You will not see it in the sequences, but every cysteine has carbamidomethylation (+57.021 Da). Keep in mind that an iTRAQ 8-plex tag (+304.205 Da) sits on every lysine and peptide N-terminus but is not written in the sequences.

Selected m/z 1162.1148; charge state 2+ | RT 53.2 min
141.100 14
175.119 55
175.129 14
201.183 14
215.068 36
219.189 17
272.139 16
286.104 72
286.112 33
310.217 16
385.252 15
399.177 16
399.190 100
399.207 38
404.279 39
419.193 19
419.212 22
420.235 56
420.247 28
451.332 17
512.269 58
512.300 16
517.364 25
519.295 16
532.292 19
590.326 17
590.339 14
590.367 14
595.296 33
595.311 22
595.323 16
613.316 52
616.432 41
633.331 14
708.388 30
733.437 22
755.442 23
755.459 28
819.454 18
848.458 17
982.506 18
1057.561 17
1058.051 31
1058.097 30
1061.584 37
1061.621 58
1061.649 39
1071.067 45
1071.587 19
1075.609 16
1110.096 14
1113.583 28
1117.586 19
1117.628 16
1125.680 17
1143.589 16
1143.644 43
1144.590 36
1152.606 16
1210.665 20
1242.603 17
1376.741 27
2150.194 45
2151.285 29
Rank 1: DVATQYVEGWDWIAPIR - 0.90
Mods: only the fixed ones
Cleavages seen: 10 of 16
Precursor neutral mass: 2322.215 Da
Order not fixed by the main ion series: T4-Q5, G9-D11, W12-A14, P15-I16
Fragment matches: 420.24 = b1, 175.12 = y1, 1113.58 = y9, 755.46 = y6, 982.51 = b6, 819.45 = b5, 1242.60 = y10, 519.30 = b2, 385.25 = y3, 590.34 = b3

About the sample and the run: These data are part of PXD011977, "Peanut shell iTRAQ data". The sample was taken from Arachis hypogaea. Recorded for this sample: run type: fraction series; material: shell; extract: high-pH reversed-phase peptide fraction; itraq channels: mixed treatment conditions. Proteolysis was carried out with trypsin. The mass spectrometer used for acquisition was TripleTOF 5600.